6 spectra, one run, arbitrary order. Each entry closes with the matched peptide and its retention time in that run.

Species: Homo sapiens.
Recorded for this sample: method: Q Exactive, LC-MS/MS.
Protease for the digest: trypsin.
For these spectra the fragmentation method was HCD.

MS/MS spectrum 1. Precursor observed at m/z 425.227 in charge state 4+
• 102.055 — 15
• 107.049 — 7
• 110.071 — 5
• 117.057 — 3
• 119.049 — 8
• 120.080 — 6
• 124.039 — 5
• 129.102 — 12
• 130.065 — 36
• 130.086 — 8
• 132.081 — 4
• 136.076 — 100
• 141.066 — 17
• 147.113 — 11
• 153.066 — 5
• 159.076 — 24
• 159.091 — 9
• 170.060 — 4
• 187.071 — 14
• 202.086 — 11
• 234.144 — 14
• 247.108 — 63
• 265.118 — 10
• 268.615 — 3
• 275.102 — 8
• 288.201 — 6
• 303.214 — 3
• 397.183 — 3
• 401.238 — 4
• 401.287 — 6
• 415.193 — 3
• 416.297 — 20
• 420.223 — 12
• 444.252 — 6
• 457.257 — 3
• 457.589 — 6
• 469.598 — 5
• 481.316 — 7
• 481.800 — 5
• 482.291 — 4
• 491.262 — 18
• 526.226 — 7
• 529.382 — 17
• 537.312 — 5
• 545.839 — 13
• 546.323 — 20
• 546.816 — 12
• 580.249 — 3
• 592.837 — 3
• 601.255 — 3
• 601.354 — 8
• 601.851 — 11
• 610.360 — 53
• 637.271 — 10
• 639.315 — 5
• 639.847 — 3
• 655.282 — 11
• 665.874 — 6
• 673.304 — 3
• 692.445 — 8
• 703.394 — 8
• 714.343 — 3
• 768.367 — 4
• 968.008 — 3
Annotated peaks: 147.11 -> y1 +K, 303.21 -> y2 +R, 416.30 -> y3 +I, 529.38 -> y4 +I, 692.45 -> y5 +Y, 481.32 -> y7^2+ +RL, 545.84 -> y8^2+ +E, 610.36 -> y9^2+ +E, 703.39 -> y11^2+ +GE, 129.10 -> y1-18, 130.09 -> y1-17, 601.35 -> y9-18^2+, 601.85 -> y9-17^2+, 665.87 -> y10-18^2+, 275.10 -> b2-18, 102.06 -> a1, 265.12 -> a2, 159.08 -> GE-28 internal, 187.07 -> GE internal, 397.18 -> EER-18 internal, 415.19 -> EER internal, 136.08 -> immonium Y
Possible identities:
- EYGEEERLYIIRK (99%)
RT (min): 57.0

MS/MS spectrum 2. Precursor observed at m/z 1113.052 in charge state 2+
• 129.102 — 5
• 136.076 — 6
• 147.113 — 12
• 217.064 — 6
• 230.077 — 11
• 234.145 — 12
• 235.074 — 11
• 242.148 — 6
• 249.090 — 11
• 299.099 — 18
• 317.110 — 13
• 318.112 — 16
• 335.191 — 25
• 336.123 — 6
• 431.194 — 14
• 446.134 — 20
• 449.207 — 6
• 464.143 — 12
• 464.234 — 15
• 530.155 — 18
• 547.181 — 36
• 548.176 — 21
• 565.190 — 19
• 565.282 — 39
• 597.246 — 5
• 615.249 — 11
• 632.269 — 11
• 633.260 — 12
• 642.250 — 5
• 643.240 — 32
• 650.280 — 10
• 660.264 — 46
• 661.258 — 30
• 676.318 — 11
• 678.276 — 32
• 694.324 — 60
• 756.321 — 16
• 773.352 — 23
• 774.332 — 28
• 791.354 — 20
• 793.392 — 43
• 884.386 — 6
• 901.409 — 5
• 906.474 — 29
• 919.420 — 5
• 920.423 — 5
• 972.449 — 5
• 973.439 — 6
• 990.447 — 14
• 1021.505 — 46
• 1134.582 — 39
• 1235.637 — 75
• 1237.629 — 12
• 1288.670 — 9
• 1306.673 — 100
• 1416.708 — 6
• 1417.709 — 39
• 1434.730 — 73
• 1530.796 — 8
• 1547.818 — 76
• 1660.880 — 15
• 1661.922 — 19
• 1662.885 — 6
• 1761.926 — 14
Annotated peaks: 147.11 -> y1 +K, 234.15 -> y2 +S, 335.19 -> y3 +T, 464.23 -> y4 +E, 565.28 -> y5 +T, 694.32 -> y6 +E, 793.39 -> y7 +V, 906.47 -> y8 +I, 1021.51 -> y9 +D, 1134.58 -> y10 +L, 1235.64 -> y11 +T, 1306.67 -> y12 +A, 1434.73 -> y13 +Q, 1547.82 -> y14 +L, 1660.88 -> y15 +L, 1761.93 -> y16 +T, 230.08 -> b2 +DN, 317.11 -> b3 +S, 464.14 -> b4 +M[+15.9949], 565.19 -> b5 +T, 678.28 -> b6 +L, 791.35 -> b7 +L, 919.42 -> b8 +Q, 990.45 -> b9 +A, 129.10 -> y1-18, 676.32 -> y6-18, 1288.67 -> y12-18, 1416.71 -> y13-18, 1417.71 -> y13-17, 1530.80 -> y14-17, 299.10 -> b3-18, 446.13 -> b4-18, 547.18 -> b5-18, 660.26 -> b6-18, 661.26 -> b6-17, 773.35 -> b7-18, 774.33 -> b7-17, 901.41 -> b8-18, 972.45 -> b9-18, 973.44 -> b9-17, 650.28 -> a6, 217.06 -> SM[+15.9949]-18 internal, 235.07 -> SM[+15.9949] internal, 242.15 -> LQ internal, 249.09 -> M[+15.9949]T internal, 318.11 -> SM[+15.9949]T-18 internal, 336.12 -> SM[+15.9949]T internal, 449.21 -> SM[+15.9949]TL internal, 920.42 -> b8 13C
Possible identities:
- DNSM[+15.9949]TLLQATLDIVETETSK (99%)
RT (min): 211.2

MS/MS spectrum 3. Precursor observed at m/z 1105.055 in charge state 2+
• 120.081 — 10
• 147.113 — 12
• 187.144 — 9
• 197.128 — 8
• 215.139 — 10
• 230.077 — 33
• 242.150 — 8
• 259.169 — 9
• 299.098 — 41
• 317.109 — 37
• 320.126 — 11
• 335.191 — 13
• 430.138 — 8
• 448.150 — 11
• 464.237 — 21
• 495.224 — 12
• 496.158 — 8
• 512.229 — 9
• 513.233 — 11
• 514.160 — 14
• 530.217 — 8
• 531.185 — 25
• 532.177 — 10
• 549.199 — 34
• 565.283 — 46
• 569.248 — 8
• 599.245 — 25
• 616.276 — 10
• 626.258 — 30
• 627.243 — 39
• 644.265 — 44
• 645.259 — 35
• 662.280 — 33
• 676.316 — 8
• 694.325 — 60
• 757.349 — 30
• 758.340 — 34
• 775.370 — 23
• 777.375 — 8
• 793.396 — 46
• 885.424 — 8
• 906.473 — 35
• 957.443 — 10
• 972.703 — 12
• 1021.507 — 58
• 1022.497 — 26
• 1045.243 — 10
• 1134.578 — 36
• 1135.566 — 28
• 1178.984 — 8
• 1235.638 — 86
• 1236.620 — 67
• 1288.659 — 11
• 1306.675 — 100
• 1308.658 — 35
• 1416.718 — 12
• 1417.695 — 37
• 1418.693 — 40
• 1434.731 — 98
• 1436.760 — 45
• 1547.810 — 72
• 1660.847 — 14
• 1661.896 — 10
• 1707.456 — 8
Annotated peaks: 147.11 -> y1 +K, 335.19 -> y3 +TS, 464.24 -> y4 +E, 565.28 -> y5 +T, 694.33 -> y6 +E, 793.40 -> y7 +V, 906.47 -> y8 +I, 1021.51 -> y9 +D, 1134.58 -> y10 +L, 1235.64 -> y11 +T, 1306.68 -> y12 +A, 1434.73 -> y13 +Q, 1547.81 -> y14 +L, 230.08 -> b2 +DN, 317.11 -> b3 +S, 448.15 -> b4 +M, 549.20 -> b5 +T, 662.28 -> b6 +L, 775.37 -> b7 +L, 1416.72 -> b13, 676.32 -> y6-18, 1288.66 -> y12-18, 1417.70 -> y13-17, 299.10 -> b3-18, 430.14 -> b4-18, 531.19 -> b5-18, 532.18 -> b5-17, 644.27 -> b6-18, 645.26 -> b6-17, 757.35 -> b7-18, 758.34 -> b7-17, 885.42 -> b8-18, 957.44 -> b9-17, 187.14 -> TL-28 internal, 197.13 -> TL-18 internal, 215.14 -> TL internal, 242.15 -> LQ internal, 320.13 -> SMT internal, 1418.69 -> y13-17 13C
Possible identities:
- DNSMTLLQATLDIVETETSK (99%)
RT (min): 212.2

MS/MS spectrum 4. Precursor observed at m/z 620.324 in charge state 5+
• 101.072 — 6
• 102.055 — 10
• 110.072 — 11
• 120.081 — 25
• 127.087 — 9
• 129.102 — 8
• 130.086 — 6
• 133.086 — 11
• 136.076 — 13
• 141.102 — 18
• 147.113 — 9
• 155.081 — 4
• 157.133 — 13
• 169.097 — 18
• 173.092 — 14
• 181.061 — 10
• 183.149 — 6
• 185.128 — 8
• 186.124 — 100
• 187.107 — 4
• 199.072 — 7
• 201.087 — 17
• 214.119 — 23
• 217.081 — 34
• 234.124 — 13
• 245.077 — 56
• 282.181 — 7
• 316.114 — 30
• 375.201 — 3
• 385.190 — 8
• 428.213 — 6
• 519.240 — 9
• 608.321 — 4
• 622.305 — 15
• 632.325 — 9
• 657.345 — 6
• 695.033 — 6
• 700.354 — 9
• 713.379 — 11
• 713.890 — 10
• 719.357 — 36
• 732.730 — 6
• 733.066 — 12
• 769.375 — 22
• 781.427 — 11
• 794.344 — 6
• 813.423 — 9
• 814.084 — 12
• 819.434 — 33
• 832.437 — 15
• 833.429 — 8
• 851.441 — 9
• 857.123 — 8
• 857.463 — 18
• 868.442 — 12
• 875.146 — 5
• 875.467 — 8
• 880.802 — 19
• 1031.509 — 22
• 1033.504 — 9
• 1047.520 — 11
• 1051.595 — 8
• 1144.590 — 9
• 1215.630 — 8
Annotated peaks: 147.11 -> y1 +K, 622.31 -> y5, 769.38 -> y6 +F, 385.19 -> y6^2+, 868.44 -> y7 +V, 1031.51 -> y8 +Y, 1144.59 -> y9 +L, 1215.63 -> y10 +A, 608.32 -> y10^2+, 713.38 -> y12^2+ +PL, 781.43 -> y19^3+, 819.43 -> y20^3+ +N, 857.12 -> y21^3+ +I, 880.80 -> y22^3+ +A, 214.12 -> b2 +NV, 129.10 -> y1-18, 130.09 -> y1-17, 186.12 -> a2, 157.13 -> AI-28 internal, 173.09 -> EA-28 internal, 185.13 -> AI internal, 201.09 -> EA internal, 217.08 -> DE-28 internal, 245.08 -> DE internal, 282.18 -> PLA internal, 316.11 -> DEA internal, 375.20 -> INF internal, 428.21 -> EAIN internal, 102.06 -> immonium E, 110.07 -> immonium H, 120.08 -> immonium F, 136.08 -> immonium Y, 857.46 -> y21^3+ 13C
Possible identities:
- NVDEAINFINEREKPLALYVFSHNHK (99%)
RT (min): 179.8

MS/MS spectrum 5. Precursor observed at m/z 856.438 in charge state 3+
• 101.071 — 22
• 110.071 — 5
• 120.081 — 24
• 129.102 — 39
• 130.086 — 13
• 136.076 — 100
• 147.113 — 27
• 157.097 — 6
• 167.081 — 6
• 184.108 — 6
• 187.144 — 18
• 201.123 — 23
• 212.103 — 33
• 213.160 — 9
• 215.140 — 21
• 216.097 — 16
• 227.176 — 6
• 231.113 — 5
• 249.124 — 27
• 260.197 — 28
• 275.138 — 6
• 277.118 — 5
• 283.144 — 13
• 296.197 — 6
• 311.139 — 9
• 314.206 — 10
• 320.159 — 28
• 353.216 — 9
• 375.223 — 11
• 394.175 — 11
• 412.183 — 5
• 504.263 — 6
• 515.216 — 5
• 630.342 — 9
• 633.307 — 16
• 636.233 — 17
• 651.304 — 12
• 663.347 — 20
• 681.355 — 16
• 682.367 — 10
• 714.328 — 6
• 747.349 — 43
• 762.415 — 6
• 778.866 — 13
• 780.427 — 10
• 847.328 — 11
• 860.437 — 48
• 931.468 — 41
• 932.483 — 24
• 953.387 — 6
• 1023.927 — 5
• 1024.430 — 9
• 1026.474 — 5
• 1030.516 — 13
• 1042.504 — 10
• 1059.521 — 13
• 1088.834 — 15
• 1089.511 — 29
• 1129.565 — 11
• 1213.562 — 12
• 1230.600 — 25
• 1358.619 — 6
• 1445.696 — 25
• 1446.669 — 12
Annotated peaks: 147.11 -> y1 +K, 260.20 -> y2 +I, 375.22 -> y3 +D, 504.26 -> y4 +E, 633.31 -> y5 +E, 747.35 -> y6 +N, 860.44 -> y7 +L, 931.47 -> y8 +A, 1059.52 -> y9 +Q, 1230.60 -> y11 +GN, 1445.70 -> y13 +SQ, 157.10 -> b2 +GV, 320.16 -> b3 +Y, 681.36 -> b6 +FTL, 780.43 -> b7 +V, 130.09 -> y1-17, 1042.50 -> y9-17, 1213.56 -> y11-17, 714.33 -> y13-18^2+, 778.87 -> y14-17^2+, 663.35 -> b6-18, 762.42 -> b7-18, 129.10 -> a2, 187.14 -> TL-28 internal, 201.12 -> VT internal, 213.16 -> LV internal, 215.14 -> TL internal, 216.10 -> QS internal, 231.11 -> FT-18 internal, 249.12 -> FT internal, 283.14 -> YF-28 internal, 296.20 -> TLV-18 internal, 311.14 -> YF internal, 314.21 -> TLV internal, 394.18 -> YFT-18 internal, 412.18 -> YFT internal, 101.07 -> immonium Q, 120.08 -> immonium F, 136.08 -> immonium Y
Possible identities:
- GVYFTLVTLQSQGNQALNEEDIK (99%)
RT (min): 187.1

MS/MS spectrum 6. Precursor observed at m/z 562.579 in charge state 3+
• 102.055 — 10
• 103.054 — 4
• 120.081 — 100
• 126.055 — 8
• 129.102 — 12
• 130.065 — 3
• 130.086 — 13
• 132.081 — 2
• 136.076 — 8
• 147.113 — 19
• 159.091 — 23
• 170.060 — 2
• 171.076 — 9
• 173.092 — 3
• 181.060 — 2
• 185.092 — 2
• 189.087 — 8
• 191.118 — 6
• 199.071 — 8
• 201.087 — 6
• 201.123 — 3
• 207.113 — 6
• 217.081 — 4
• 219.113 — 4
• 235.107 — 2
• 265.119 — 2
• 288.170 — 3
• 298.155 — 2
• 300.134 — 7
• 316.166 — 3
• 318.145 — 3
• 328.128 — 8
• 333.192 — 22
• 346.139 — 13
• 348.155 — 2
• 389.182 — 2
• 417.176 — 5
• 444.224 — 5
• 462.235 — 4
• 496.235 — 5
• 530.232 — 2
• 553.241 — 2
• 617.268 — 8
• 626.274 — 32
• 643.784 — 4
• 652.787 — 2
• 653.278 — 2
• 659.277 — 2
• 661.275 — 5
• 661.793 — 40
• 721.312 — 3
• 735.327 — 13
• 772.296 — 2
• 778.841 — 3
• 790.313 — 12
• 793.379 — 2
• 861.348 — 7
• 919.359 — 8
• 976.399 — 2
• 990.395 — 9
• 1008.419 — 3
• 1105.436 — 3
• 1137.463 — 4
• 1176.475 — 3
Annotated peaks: 147.11 -> y1 +K, 333.19 -> y2 +W, 462.24 -> y3 +E, 721.31 -> y6 +GSN[+0.9840], 496.24 -> y8^2+ +NR, 626.27 -> y10^2+ +EM, 661.79 -> y11^2+ +A, 735.33 -> y12^2+ +F, 778.84 -> y13^2+ +S, 217.08 -> b2 +ES, 129.10 -> y1-18, 130.09 -> y1-17, 316.17 -> y2-17, 444.22 -> y3-18, 553.24 -> y9-17^2+, 617.27 -> y10-18^2+, 652.79 -> y11-18^2+, 653.28 -> y11-17^2+, 199.07 -> b2-18, 346.14 -> b3-18, 417.18 -> b4-18, 102.06 -> a1, 189.09 -> a2, 173.09 -> AE-28 internal, 191.12 -> FA-28 internal, 201.09 -> AE internal, 207.11 -> SF-28 internal, 219.11 -> FA internal, 235.11 -> SF internal, 348.16 -> FAE internal, 120.08 -> immonium F, 159.09 -> immonium W
Possible identities:
- ESFAEMNRGSN[+0.9840]EWK (95%)
RT (min): 51.2